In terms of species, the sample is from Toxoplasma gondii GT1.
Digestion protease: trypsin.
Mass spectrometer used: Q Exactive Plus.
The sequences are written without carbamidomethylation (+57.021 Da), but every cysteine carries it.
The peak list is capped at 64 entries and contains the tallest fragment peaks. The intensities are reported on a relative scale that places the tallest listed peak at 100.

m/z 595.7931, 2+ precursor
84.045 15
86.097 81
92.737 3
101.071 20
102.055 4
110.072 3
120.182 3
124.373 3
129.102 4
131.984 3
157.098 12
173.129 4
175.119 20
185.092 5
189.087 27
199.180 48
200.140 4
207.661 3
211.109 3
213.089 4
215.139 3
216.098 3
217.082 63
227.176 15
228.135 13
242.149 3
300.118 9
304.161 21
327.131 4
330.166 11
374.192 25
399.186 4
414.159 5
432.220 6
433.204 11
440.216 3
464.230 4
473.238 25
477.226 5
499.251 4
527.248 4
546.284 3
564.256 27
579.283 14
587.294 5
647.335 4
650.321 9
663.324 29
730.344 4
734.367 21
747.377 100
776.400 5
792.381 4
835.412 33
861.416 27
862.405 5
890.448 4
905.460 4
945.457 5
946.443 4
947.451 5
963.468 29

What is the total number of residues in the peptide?
Length: 10 residues.

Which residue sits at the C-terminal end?
Arginine, symbol R.

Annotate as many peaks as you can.
175.119	y1
304.161	y2
432.220	y3
579.283	y4
650.321	y5
747.377	y6
374.192	y6²⁺
861.416	y7
217.082	b2
330.166	b3
730.344	y6-NH3
189.087	a2
200.140	int(LN-CO)
228.135	int(LN)
84.045	immonium E-H2O
86.097	immonium L/I
101.071	immonium Q
102.055	immonium E

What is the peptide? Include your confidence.
#1 SELNPAFQER (confident, 99%)
Another precursor seems to contribute: LLQTSTLEER (2+), giving b2 227.176, y3 433.204, y4 546.284, y5 647.335, y6 734.367, y7 835.412, y8 963.468